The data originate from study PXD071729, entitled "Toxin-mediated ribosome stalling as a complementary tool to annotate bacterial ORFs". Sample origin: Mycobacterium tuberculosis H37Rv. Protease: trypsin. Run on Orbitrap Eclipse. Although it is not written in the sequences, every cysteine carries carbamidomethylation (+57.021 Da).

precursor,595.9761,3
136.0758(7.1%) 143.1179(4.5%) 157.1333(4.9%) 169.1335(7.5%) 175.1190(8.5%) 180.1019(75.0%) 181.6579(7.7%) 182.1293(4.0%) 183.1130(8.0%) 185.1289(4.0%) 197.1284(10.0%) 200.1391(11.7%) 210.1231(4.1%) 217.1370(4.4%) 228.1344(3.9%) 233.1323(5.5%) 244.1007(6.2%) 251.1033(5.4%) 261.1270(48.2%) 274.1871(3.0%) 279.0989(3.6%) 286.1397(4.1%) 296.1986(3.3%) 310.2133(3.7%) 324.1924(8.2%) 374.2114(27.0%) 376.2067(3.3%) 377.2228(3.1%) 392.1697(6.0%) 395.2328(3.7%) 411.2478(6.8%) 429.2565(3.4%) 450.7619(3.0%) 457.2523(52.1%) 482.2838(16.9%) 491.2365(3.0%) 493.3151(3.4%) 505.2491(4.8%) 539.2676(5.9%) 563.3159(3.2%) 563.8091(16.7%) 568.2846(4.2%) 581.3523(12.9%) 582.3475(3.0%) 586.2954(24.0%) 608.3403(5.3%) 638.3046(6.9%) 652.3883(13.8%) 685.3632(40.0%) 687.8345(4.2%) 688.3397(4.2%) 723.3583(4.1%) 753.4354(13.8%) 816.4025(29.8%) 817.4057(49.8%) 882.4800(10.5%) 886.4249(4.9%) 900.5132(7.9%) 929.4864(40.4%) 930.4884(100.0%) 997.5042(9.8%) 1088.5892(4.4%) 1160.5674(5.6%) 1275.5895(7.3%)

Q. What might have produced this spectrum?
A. QVIAVDYDETAVAHVR, probability 0.99

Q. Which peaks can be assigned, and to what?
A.
- y4, 482.2838
- y7, 753.4354
- y6, 652.3883
- y5, 581.3523
- a2, 200.1391
- y8, 882.4800
- y9, 997.5042
- y1, 175.1190
- b3-NH3, 324.1924
- y11, 1275.5895
- imm. Y, 136.0758
- y11^2, 638.3046
- y3, 411.2478
- y10, 1160.5674
- y4-NH3^2, 233.1323
- b6-H2O, 608.3403
- b8-H2O, 886.4249
- y12^2+i, 688.3397
- y12^2, 687.8345
- y13^2, 723.3583
- b2-H2O, 210.1231
- int. AVD, 286.1397
- b2, 228.1344
- b4-NH3, 395.2328
- b5-H2O, 493.3151
- y7^2, 377.2228
- y2, 274.1871
Looks chimeric with: LM[+15.9949]LMVEPGAGR (2+), giving b2 261.1270, b3 374.2114, y5 457.2523, b4 505.2491, y6 586.2954, y7 685.3632, y8 816.4025, y9 929.4864